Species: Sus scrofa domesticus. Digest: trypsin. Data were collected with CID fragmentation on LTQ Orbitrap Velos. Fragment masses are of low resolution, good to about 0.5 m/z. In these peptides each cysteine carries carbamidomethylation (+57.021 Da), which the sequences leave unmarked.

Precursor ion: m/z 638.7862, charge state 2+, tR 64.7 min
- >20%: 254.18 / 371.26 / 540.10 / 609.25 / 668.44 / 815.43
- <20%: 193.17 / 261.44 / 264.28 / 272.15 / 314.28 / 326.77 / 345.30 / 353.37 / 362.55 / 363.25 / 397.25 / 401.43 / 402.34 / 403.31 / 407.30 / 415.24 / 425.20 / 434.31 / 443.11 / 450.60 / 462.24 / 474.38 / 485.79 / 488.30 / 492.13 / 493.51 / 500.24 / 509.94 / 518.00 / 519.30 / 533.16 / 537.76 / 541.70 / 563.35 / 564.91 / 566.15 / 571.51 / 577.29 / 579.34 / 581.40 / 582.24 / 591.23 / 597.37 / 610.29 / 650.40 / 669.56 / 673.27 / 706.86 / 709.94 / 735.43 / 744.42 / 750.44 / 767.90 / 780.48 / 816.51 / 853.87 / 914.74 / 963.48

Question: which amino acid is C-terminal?
It is lysine (K).

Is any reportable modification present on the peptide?
No, there is none to report.

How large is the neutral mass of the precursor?
Subtract 1.00728 from the m/z and multiply the result by 2: 1275.558 Da.

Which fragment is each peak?
y4 at 571.51; y5 at 668.44; y6 at 815.43; b3 at 363.25; b4 at 462.24; b5 at 609.25; y3-NH3 at 407.30; b3-H2O at 345.30; b5-H2O at 591.23; a4 at 434.31; y9^2 or a5 at 581.40; b5 M+1 at 610.29; y5 M+1 at 669.56; y6 M+1 at 816.51

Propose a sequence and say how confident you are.
DSCVFPFNYK, 0.99